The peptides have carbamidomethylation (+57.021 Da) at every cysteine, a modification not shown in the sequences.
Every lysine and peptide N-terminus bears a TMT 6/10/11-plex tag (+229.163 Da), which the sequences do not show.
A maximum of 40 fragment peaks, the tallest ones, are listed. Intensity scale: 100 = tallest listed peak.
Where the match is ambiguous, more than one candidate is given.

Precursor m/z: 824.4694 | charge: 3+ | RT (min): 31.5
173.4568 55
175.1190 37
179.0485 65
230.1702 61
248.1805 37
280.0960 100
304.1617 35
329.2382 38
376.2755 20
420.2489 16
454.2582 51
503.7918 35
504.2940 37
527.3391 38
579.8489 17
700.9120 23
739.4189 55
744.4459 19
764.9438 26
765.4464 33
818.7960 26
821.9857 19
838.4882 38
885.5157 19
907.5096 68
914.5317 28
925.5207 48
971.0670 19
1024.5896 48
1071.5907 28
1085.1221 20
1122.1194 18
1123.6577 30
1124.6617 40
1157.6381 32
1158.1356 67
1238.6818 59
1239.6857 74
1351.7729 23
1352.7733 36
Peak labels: 175.1190 y1 | 304.1617 y2 | 1071.5907 y9 | 579.8489 b6++ | 700.9120 b8++ | 764.9438 b9++ | 885.5157 b11++ | 925.5207 y8-H2O | 818.7960 parent-NH3+++ | 230.1702 whole tag | 765.4464 b9++ M+1
Peptide: TQVNKELEQLQGLVEER
Match confidence: 90%
Modified residues: only the fixed ones
Elemental formula: C101[13C]8H185N27[15N]2O35
Precursor mass error: +2.7 ppm
Intensity explained: 23%
Bonds covered: 6 of 16
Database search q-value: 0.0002
Observed mass: 2470.386 Da

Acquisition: The material is from Homo sapiens. The sample: material: sperm from semen; clinical group: normal. Digestion was done with trypsin. The measurements used Orbitrap Fusion as the mass spectrometer and HCD for fragmentation.